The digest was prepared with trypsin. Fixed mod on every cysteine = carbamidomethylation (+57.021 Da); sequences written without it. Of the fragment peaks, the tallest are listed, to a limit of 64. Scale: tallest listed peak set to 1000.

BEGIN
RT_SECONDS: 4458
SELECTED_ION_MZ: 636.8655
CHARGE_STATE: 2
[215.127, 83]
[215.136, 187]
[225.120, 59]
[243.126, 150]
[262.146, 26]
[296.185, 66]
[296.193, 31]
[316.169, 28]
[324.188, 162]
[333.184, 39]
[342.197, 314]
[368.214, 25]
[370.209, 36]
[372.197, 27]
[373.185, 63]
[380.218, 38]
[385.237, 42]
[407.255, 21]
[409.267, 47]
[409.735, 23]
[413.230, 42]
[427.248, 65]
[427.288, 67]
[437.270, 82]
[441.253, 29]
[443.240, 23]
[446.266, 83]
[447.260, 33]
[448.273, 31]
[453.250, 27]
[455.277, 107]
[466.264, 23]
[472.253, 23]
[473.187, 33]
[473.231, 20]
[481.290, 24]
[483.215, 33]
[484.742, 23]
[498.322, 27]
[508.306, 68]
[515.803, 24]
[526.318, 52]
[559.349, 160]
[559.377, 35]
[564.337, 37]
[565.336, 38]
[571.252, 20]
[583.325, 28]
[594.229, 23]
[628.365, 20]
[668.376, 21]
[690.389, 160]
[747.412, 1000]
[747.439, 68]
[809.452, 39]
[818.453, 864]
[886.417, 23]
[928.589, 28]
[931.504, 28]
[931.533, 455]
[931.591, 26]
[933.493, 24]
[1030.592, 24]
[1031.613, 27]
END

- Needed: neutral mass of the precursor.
  Multiplying (m/z − 1.00728) by 2 gives a neutral mass of 1271.716 Da.

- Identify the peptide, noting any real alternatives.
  {"ELVLAGMLLASR": 0.99}

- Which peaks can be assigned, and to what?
  a2 = 215.136, b2-H2O = 225.120, y2 = 262.146, b3-H2O = 324.188, y3 = 333.184, b3 = 342.197, internal-LAGM = 373.185, internal-LLAS = 385.237, y8²⁺ = 409.735, a4 = 427.288, b4-H2O = 437.270, y4 = 446.266, b4 = 455.277, y9²⁺ = 466.264, a5 = 498.322, b5-H2O = 508.306, y10²⁺ = 515.803, b5 = 526.318, y5 = 559.349, b6-H2O = 565.336, precursor-NH3²⁺ = 628.365, y6 = 690.389, y7 = 747.412, b8-H2O = 809.452, y8 = 818.453, y9 = 931.533, y10 = 1030.592

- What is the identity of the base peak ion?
  Peak m/z 747.412 -> y7: the last 7 residues (GMLLASR), charge 1+.

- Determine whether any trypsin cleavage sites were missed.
  Zero.

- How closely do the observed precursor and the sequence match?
  Computed m/z 636.8708, giving -8.4 ppm error.

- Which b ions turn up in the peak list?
  b3, b4 and b5.